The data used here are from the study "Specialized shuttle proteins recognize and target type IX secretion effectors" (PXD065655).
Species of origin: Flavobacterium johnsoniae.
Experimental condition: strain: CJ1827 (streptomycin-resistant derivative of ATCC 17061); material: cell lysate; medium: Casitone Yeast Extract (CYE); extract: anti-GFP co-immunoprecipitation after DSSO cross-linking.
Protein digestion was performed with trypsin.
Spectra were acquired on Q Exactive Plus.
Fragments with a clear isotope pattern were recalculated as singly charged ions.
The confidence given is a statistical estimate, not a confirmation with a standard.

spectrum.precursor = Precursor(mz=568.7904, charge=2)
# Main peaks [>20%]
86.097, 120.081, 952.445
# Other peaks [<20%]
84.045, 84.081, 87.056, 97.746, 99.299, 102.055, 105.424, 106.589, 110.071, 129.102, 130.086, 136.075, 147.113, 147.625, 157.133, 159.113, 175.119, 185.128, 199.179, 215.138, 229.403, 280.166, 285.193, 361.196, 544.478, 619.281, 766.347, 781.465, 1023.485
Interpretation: IASVFEEWR (0.99)
Modified residues: none
Molecular formula: C53H77N13O15
Calculated monoisotopic mass: 1135.5662 Da
Matched intensity: 67%
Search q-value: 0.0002
Residues whose order the peaks leave open: S3-V4
Fragment assignments: 175.119: y1 | 361.196: y2 | 619.281: y4 | 766.347: y5 | 952.445: y7 | 1023.485: y8 | 185.128: b2 | 157.133: a2 | 84.045: imm. E-H2O | 86.097: imm. L/I | 102.055: imm. E | 120.081: imm. F